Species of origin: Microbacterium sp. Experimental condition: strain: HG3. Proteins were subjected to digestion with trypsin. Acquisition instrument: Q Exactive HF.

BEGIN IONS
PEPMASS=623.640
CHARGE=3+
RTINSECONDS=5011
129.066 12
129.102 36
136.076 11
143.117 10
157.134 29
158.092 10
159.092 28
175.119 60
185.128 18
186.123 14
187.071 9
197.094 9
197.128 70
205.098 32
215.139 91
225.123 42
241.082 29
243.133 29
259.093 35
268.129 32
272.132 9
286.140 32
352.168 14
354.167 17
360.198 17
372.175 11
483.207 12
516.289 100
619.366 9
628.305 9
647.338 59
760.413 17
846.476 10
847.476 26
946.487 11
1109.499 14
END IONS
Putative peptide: FGFAGKEWGELMGVANR (firm, 99%)
Modifications: none | Elemental formula: C85H125N23O23S | Theoretical neutral mass: 1867.9039 Da | Matched intensity: 38% | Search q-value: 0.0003 | Measured neutral mass: 1867.898 Da | Order not fixed by the main ion series: F1-G2, A4-W8, G9-E10, G13-V14, A15-N16
Explained peaks: y(1)-NH3 = 158.092, imm. W = 159.092, y(1) = 175.119, b(2) = 205.098, y(2)-NH3 = 272.132, b(3) = 352.168, y(3) = 360.198, y(5) = 516.289, y(6) = 647.338, y(7) = 760.413, y(9) = 946.487, b(10) = 1109.499